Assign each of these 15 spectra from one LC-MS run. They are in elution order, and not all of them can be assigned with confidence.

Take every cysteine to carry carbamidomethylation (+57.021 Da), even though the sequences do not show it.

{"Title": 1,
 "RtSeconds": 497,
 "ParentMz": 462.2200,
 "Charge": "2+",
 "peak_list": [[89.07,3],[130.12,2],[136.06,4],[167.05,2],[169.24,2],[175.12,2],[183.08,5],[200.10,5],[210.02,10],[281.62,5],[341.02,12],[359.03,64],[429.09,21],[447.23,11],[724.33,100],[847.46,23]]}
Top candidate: AQNYANSR
Confidence in the match: 0.60
Labelled peaks: y1 175.12, y4 447.23, y6 724.33, b2 200.10, b2-NH3 183.08

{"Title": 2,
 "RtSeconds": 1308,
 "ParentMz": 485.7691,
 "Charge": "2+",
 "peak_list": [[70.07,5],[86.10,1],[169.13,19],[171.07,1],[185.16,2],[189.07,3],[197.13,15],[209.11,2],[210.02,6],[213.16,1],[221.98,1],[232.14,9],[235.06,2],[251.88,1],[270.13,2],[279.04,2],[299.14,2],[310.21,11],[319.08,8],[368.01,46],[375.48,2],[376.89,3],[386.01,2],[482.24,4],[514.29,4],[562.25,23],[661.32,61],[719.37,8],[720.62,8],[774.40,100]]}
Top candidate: none found

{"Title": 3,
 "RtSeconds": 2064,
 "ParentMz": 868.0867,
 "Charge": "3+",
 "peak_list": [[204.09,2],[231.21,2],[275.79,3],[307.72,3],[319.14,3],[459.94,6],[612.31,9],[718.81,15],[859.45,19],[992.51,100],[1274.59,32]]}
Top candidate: no confident match

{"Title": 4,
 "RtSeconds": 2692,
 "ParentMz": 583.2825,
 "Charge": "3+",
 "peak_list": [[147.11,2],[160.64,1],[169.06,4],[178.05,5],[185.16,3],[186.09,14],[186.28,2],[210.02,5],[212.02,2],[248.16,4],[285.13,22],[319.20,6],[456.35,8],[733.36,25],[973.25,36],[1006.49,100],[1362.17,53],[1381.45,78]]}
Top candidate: GQVGVGPM[+15.9949]SWDDALATK
Confidence in the match: 0.90
Matched intensity: 42%
Residues whose order the peaks leave open: G1-Q2, V3-M8, S9-W10, D11-L14
Labelled peaks: y1 147.11, y2 248.16, y3 319.20, y7 733.36, y9 1006.49, b2 186.09, b2-NH3 169.06

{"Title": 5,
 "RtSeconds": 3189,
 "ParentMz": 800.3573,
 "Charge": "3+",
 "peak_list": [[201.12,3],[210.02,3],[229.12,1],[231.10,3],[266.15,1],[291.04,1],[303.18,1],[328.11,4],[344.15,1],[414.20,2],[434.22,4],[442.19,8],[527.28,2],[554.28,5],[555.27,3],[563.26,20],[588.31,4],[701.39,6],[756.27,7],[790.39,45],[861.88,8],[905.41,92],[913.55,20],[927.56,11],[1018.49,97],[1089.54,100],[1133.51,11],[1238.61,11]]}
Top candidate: TEMCSFPTENLAIDNIEMQR
Confidence in the match: 0.90
Matched intensity: 80%
Residues whose order the peaks leave open: T1-E2, M3-F6, P7-L11, N15-I16, Q19-R20
Labelled peaks: y2 303.18, y3 434.22, y4 563.26, y6 790.39, y7 905.41, y8 1018.49, y9 1089.54, b2 231.10, b6 756.27, internal-ID-CO 201.12, internal-ID 229.12, internal-PTEN 442.19

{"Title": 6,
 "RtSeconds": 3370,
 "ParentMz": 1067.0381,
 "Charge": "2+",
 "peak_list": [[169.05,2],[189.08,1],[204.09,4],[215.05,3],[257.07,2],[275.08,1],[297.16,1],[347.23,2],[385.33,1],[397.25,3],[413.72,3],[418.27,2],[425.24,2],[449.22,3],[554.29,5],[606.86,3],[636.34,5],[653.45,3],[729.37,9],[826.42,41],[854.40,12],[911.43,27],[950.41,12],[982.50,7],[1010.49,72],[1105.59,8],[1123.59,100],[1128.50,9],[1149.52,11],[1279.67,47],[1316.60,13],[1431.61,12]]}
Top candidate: [-17.0265]-QSLLEYHGVPVYQSMASLK
Confidence in the match: 0.90
Matched intensity: 69%
Residues whose order the peaks leave open: Q1-L4, Y6-H7, P10-Q13, S14-M15, S17-K19
Labelled peaks: y3 347.23, y4 418.27, y6 636.34, y10 1123.59, y12 1279.67, b4 425.24, b5 554.29, b7 854.40, b8 911.43, b9 1010.49, y10-H2O 1105.59, a4 397.25, a9 982.50

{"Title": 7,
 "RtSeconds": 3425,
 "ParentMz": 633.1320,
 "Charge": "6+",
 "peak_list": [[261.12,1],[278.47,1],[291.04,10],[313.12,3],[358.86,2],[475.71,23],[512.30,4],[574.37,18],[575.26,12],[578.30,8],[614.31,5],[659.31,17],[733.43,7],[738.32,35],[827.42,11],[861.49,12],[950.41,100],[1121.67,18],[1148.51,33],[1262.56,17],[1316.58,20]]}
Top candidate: DKEECTQSLIGLATCLPYVGGNAPAPTPDCCTGLK
Confidence in the match: 0.60
Labelled peaks: y5 578.30, y6 738.32, y8 950.41, y8(2+) 475.71, y10 1148.51, y12 1316.58, internal-PY 261.12

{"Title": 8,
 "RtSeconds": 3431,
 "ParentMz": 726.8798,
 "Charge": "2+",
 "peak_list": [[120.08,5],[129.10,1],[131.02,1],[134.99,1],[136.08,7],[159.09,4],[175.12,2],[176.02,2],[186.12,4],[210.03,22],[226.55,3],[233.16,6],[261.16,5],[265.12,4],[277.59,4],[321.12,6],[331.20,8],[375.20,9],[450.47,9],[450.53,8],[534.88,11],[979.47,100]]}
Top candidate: LFNVGPFAFEPSK
Confidence in the match: 0.70
Labelled peaks: y3 331.20, y9 979.47, b2 261.16, b3 375.20, y1-H2O 129.10, a2 233.16, immonium F 120.08

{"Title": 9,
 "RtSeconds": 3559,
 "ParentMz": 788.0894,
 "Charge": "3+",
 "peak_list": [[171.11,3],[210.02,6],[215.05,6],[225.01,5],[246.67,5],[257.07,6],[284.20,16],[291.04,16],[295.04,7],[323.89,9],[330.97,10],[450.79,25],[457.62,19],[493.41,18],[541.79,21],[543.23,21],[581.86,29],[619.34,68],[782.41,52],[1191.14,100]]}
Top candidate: GLLIVDQQLVSDPTTYPFVEK
Confidence in the match: 0.60
Labelled peaks: y5 619.34, y6 782.41, b2 171.11, b3 284.20

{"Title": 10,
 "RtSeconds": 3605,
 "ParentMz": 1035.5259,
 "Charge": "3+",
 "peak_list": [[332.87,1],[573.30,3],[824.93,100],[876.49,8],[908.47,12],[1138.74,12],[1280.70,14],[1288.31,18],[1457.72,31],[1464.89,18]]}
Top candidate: VSTVHAMSILSQSDPPSSGLFSPVFGDTLK
Confidence in the match: 0.60
Labelled peaks: y8 876.49, y12 1280.70, y16(2+) 824.93, b9-H2O 908.47

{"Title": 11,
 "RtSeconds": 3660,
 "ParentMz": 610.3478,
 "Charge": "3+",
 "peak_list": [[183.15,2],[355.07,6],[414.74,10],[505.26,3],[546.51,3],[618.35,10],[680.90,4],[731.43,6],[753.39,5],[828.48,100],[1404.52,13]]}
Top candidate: ALTSISSELVPLLTAEGK
Confidence in the match: 0.35
Labelled peaks: y5 505.26, y6 618.35, y7 731.43, y8 828.48, y8(2+) 414.74

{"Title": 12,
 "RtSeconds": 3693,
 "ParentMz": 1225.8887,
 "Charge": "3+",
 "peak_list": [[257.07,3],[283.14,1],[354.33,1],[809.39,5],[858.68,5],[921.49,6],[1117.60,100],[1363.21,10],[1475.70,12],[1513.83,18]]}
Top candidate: YVFWMTGDYGSHPDDNYDPNALPVIENINYR
Confidence in the match: 0.60
Labelled peaks: y7 921.49, y9 1117.60, internal-PNA 283.14

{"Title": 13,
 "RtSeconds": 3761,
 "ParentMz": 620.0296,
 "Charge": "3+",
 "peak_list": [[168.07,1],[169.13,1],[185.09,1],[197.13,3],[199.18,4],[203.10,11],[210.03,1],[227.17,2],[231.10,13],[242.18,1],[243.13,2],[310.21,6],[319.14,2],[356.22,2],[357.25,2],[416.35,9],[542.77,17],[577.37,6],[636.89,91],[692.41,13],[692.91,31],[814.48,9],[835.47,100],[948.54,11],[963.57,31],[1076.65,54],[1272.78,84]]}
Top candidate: TELIEPVIKPMLSFLK
Confidence in the match: 0.90
Matched intensity: 82%
Residues whose order the peaks leave open: T1-E2, L3-E5, P6-V7, P10-K16
Labelled peaks: y7 835.47, y8 963.57, y9 1076.65, y11 1272.78, y11(2+) 636.89, b2 231.10, y2-H2O 242.18, y12-H2O(2+) 692.41, a2 203.10, internal-PV-CO 169.13, internal-PV 197.13, internal-LI-CO 199.18, internal-LI 227.17, internal-EL 243.13, internal-PVI 310.21, internal-ELI 356.22

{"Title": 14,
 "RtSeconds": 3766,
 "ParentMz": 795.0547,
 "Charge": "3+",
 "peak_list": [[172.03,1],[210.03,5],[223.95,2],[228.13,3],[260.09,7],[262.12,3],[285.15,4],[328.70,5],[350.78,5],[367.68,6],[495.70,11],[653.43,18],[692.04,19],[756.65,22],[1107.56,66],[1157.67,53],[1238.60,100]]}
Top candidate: SGDVNIIGQNFMTGYHVIFDR
Confidence in the match: 0.60
Labelled peaks: y9 1107.56, y10 1238.60, b3 260.09, internal-NI 228.13

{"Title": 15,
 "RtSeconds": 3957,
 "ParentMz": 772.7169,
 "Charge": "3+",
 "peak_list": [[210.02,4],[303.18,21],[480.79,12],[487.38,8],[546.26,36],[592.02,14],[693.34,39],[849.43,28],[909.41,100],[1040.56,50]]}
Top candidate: GGFLLDQGYPLFVSEFGADQR
Confidence in the match: 0.60
Labelled peaks: y2 303.18, y5 546.26, y6 693.34, y8 909.41

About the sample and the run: The enzyme used for digestion was trypsin. Tandem mass spectra were obtained on Q Exactive.